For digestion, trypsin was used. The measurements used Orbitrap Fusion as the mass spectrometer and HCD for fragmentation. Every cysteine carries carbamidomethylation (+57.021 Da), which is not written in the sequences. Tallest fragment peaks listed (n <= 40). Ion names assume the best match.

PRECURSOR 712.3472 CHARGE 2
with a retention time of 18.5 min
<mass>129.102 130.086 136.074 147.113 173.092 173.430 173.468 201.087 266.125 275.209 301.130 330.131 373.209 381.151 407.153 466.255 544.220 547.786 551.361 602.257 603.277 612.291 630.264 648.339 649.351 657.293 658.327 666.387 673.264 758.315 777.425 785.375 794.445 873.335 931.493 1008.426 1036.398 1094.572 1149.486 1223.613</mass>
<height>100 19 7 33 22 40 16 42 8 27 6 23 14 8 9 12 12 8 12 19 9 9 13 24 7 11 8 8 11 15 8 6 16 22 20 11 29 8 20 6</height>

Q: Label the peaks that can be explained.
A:
147.113 y1 +K
275.209 y2 +K
551.361 y4 +YL
666.387 y5 +D
794.445 y6 +Q
931.493 y7 +H
466.255 y7²⁺
1094.572 y8 +Y
547.786 y8²⁺
1223.613 y9 +E
201.087 b2 +AE
330.131 b3 +E
630.264 b5 +YH
758.315 b6 +Q
873.335 b7 +D
1036.398 b8 +Y
1149.486 b9 +L
129.102 y1-H2O
130.086 y1-NH3
649.351 y5-NH3
777.425 y6-NH3
173.092 a2
602.257 a5
266.125 internal HQ
301.130 internal YH
381.151 internal HQD
544.220 internal YHQD
136.074 Y immonium

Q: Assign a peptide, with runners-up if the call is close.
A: AEEYHQDYLKK 0.99